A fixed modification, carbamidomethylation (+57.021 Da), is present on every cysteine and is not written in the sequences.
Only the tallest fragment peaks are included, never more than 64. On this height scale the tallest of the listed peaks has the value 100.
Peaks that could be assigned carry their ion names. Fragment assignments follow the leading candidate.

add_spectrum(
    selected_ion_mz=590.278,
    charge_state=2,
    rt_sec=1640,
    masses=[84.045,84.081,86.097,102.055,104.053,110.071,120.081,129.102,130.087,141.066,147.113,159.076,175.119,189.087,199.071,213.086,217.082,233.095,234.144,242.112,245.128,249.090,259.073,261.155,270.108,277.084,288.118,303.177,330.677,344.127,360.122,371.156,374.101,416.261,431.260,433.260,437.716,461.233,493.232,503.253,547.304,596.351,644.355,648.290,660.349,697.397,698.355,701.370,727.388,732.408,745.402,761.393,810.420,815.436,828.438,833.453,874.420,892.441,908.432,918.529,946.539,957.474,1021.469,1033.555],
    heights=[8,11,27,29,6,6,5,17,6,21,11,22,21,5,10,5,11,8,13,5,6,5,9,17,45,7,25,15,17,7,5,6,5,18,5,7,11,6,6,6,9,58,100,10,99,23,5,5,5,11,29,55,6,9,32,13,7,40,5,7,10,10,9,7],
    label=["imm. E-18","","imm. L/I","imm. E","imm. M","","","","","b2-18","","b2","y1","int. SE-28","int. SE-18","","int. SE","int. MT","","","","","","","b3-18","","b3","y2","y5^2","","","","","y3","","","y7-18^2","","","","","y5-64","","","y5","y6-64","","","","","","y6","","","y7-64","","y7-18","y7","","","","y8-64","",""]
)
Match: ASEMTPM[Oxidation]LQR [0.80]; alternatively ASEM[Oxidation]TPMLQR [0.20]

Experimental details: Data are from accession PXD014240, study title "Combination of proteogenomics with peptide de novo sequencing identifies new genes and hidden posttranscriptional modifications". Source organism: Sordaria macrospora. Sample conditions: strain: R19027 (wild type); genotype: wild type; genome: PRJNA391581; material: mycelium; time: 7 days; medium: BMM liquid medium; method: trypsin digestion, pH 8. The digesting enzyme was trypsin.